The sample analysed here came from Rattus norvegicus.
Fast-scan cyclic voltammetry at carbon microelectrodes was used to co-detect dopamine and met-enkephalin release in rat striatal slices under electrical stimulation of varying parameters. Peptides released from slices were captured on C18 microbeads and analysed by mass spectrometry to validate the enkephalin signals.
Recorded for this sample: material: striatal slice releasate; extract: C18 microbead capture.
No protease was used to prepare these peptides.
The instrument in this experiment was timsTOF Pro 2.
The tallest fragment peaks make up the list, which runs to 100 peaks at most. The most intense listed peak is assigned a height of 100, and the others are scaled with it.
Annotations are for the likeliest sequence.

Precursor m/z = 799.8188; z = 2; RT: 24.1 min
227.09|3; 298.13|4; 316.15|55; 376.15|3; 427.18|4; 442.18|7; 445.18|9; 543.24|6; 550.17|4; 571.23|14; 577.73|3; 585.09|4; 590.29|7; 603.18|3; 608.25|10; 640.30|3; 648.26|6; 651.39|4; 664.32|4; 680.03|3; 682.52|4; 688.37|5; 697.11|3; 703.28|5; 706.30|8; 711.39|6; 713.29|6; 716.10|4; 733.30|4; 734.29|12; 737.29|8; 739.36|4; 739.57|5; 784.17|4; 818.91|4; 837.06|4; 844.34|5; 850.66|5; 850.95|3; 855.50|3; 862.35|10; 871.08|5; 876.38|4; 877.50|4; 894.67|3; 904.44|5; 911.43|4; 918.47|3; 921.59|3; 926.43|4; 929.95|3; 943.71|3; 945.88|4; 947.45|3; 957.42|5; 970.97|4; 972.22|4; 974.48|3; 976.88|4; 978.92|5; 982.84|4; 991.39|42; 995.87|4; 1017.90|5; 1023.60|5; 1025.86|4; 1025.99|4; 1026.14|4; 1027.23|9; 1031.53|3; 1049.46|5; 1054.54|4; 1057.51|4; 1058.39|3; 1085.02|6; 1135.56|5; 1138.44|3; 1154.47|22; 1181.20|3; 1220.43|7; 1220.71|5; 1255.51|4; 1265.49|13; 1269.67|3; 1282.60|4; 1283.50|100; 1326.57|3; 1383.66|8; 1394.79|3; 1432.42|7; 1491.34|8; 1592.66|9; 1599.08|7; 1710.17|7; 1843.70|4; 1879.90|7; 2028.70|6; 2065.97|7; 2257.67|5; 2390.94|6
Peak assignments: 316.15: y3 +PEA | 445.18: y4 +E | 608.25: y5 +Y | 737.29: y6 +E | 442.18: b4 | 571.23: b5 +E | 734.29: b6 +Y | 862.35: b7 +Q | 991.39: b8 +E | 1154.47: b9 +Y | 1283.50: b10 +E | 298.13: y3-18 | 427.18: y4-18 | 844.34: b7-18 | 1265.49: b10-18 | 543.24: a5 | 706.30: a6 | 1255.51: a10
Putative peptide: SPQEEYQEYEPEA (99%)
Calculated mass: 1597.6420 Da
Share of listed intensity explained: 47%
Cleavages seen: 7 of 12
Protein: Beta-synuclein (Sncb, Q63754)
Position in protein: 122-134
Protein's organism: Rattus norvegicus